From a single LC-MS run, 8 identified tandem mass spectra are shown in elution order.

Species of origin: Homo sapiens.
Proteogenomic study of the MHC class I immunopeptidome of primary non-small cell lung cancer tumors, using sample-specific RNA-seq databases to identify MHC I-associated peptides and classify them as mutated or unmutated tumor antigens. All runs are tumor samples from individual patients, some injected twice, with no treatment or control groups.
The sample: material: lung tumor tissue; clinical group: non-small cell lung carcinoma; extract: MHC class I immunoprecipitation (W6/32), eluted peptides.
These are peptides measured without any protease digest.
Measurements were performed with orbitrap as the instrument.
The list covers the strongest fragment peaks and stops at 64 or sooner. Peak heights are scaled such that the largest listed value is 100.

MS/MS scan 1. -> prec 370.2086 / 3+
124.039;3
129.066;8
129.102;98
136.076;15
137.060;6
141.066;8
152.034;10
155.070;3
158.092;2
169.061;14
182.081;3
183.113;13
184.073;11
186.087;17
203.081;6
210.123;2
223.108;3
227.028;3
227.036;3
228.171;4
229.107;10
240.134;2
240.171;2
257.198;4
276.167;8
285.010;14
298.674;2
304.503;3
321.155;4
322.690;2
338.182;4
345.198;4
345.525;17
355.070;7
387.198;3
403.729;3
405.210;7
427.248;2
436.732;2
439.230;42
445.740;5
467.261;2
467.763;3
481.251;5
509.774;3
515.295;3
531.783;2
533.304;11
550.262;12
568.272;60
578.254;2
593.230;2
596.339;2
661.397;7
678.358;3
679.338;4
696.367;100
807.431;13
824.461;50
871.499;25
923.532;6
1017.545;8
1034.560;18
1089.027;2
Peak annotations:
y1 +Y 182.081
y2 +R 338.182
y3 +T 439.230
y4 +E 568.272
y5 +K 696.367
y6 +K 824.461
y7 +V 923.532
b2 +GQ 186.087
y2-NH3 321.155
y4-H2O 550.262
y5-H2O 678.358
y5-NH3 679.338
y6-NH3 807.431
y6-H2O++ 403.729
y8-NH3 1034.560
b2-NH3 169.061
a2 158.092
int. VK 228.171
int. KK 257.198
int. ETR 387.198
int. KETR 515.295
Imm-Y 136.076
Best candidate: GQVKKETRY - very high, 99%
Mods: none; Mass error: +0.3 ppm

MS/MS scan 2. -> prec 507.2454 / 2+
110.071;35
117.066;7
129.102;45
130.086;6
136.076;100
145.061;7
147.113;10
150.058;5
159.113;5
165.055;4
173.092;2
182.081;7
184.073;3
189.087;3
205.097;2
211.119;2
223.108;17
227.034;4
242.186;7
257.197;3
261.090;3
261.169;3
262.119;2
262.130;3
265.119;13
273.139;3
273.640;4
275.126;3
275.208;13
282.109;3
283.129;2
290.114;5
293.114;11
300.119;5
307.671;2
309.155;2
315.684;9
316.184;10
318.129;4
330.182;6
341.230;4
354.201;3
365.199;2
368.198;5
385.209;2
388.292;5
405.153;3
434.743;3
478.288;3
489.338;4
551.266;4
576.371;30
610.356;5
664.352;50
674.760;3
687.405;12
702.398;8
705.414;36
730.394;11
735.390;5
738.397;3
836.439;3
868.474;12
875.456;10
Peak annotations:
y1 +M 150.058
b3 +LAR 341.230
b4 +H 478.288
b6 +AD 664.352
b7 +A 735.390
b7++ 368.198
y2-H2O 261.090
Imm-H 110.071
Best candidate: LARHADAEM - high, 95%
Mods: none; Mass error: +0.2 ppm

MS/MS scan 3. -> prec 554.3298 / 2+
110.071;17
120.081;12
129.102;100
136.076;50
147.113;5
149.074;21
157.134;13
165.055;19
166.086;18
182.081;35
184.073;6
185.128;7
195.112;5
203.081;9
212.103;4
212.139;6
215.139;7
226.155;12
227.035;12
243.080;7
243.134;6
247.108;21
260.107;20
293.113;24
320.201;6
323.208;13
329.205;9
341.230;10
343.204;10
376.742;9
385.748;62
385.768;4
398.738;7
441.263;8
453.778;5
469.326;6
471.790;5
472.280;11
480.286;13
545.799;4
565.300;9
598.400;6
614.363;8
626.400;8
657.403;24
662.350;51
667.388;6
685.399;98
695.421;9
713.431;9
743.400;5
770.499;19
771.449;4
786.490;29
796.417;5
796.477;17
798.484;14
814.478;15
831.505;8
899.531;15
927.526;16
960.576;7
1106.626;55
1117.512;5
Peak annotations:
y1 +F 166.086
b5 626.400
b6 +S 713.431
b7 +T 814.478
b8++ +K 471.790
b6-H2O 695.421
b7-H2O++ 398.738
a5 598.400
Imm-F 120.081
Best candidate: KLREVSTKF - high, 90%
Mods: none; Mass error: +0.2 ppm

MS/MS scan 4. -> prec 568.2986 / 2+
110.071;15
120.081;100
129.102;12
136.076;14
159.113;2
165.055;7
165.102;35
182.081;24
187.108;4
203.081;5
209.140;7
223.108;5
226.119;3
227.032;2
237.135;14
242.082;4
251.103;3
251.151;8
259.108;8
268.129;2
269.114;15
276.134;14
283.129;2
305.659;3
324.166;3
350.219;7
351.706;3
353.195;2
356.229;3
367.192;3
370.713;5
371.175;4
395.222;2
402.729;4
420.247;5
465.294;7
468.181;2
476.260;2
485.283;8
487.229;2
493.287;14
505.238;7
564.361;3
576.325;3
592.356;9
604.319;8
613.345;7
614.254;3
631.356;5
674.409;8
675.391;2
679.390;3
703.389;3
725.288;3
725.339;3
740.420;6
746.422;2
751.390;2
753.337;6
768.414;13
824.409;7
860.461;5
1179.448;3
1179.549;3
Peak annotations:
y1 +Y 182.081
y2 +S 269.114
y4 +HV 505.238
y6 +KI 746.422
y7 +N 860.461
b2 +FQ 276.134
b5 +NKI 631.356
b6 +H 768.414
y2-H2O 251.103
y4-H2O 487.229
b2-NH3 259.108
b5-H2O 613.345
b6-NH3 751.390
a6 740.420
int. VS-CO 159.113
int. VS 187.108
int. HV-CO 209.140
int. HV 237.135
int. IH 251.151
int. HVS 324.166
int. IHV 350.219
int. NKI 356.229
int. NKIH 493.287
Imm-H 110.071
Imm-F 120.081
Imm-Y 136.076
Best candidate: FQNKIHVSY - very high, 99%
Mods: none; Mass error: +0.4 ppm

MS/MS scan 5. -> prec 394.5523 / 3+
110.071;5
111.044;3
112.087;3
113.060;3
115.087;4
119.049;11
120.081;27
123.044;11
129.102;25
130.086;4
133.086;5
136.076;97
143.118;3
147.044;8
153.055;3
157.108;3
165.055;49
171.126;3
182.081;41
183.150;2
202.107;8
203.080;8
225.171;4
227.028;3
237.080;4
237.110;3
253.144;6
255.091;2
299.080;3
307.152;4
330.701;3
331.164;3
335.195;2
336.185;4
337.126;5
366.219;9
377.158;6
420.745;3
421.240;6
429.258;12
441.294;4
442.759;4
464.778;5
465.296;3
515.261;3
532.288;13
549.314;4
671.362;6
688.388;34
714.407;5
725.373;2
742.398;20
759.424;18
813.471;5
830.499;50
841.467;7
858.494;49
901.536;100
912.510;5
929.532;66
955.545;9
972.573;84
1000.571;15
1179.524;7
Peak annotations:
y1 +Y 182.081
b4 532.288
b5 +R 688.388
b6 +A 759.424
b7 +V 858.494
b8 +A 929.532
b9 +A 1000.571
b4-NH3 515.261
b5-NH3 671.362
b5-NH3++ 336.185
b6-NH3 742.398
b7-NH3 841.467
b7-H2O++ 420.745
b7-NH3++ 421.240
b8-NH3 912.510
a7 830.499
a8 901.536
a9 972.573
Imm-R-NH3 112.087
Imm-F 120.081
Imm-Y 136.076
Best candidate: RIFDRAVAAY - very high, 99%
Mods: none; Mass error: -0.2 ppm

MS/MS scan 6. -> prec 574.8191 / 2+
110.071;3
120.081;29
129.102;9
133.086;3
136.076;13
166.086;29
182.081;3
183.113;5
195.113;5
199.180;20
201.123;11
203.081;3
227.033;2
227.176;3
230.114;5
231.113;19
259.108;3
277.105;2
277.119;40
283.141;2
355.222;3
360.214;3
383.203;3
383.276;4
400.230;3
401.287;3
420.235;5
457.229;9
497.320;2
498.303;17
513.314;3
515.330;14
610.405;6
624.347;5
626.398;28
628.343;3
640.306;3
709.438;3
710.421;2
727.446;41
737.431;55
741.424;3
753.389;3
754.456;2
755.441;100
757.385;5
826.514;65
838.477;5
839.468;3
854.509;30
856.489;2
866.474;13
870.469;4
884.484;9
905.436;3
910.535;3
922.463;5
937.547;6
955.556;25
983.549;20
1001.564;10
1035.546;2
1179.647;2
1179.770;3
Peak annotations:
y1 +F 166.086
y7 922.463
y8 +I 1035.546
b2 +LI 227.176
b3 +R 383.276
b4 +D 498.303
b5 +K 626.398
b6 +E 755.441
b7 +V 854.509
b8 +E 983.549
y2-H2O 277.119
y7-NH3 905.436
b6-H2O 737.431
a2 199.180
a6 727.446
a7 826.514
a8 955.556
int. RDK 400.230
int. IRDK 513.314
Imm-F 120.081
Best candidate: LIRDKEVEF - very high, 99%
Mods: none; Mass error: -0.1 ppm

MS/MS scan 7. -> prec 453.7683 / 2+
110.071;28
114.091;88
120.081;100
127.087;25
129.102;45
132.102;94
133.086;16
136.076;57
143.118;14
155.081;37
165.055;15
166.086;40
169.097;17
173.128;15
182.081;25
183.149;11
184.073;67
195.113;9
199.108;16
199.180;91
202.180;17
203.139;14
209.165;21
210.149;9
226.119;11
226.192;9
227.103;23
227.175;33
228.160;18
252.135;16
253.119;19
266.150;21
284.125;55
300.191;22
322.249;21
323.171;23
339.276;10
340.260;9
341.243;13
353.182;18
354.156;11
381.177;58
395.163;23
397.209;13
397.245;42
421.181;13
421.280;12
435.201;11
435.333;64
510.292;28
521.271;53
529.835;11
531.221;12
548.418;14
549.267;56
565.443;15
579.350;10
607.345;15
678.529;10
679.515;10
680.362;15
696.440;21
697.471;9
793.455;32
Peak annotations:
y1 +I 132.102
y2 +A 203.139
y3 +P 300.191
y4 +P 397.245
y7 +PEG 680.362
b2 +LL 227.175
b5 +PEG 510.292
b6 +P 607.345
y1-H2O 114.091
b2-H2O 209.165
a2 199.180
a6 579.350
int. GPP 252.135
int. PPA 266.150
int. PEG 284.125
int. GPPA 323.171
int. PEGP 381.177
int. LPEG 397.209
int. PEGPPA 549.267
Best candidate: LLPEGPPAI - very high, 99%
Mods: none; Mass error: -0.2 ppm

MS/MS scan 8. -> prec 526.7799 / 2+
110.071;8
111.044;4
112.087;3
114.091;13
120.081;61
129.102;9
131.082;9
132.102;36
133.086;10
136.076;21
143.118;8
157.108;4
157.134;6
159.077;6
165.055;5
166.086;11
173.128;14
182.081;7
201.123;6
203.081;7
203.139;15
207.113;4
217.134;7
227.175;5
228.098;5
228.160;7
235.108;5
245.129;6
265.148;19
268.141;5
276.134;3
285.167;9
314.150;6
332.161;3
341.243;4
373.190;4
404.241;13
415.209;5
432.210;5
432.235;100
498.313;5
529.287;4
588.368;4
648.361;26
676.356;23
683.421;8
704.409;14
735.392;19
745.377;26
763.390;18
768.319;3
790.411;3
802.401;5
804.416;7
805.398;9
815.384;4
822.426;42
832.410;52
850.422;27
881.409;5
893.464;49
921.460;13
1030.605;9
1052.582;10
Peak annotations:
y1 +L 132.102
y2 +A 203.139
b2 +RQ 285.167
b3 +F 432.235
b4 +P 529.287
b4++ 265.148
b5 +F 676.356
b6 +S 763.390
b7 +S 850.422
b8 +A 921.460
y1-H2O 114.091
b2-NH3 268.141
b3-NH3 415.209
b6-H2O 745.377
b6-H2O++ 373.190
b7-H2O 832.410
a3 404.241
a5 648.361
a6 735.392
a7 822.426
a8 893.464
int. SA-CO 131.082
int. SA 159.077
int. FS-CO 207.113
int. FP-CO 217.134
int. FS 235.108
int. FP 245.129
int. QF 276.134
int. PFS-H2O 314.150
int. PFS 332.161
Imm-R-NH3 112.087
Imm-F 120.081
Best candidate: RQFPFSSAL - very high, 99%
Mods: none; Mass error: +0.2 ppm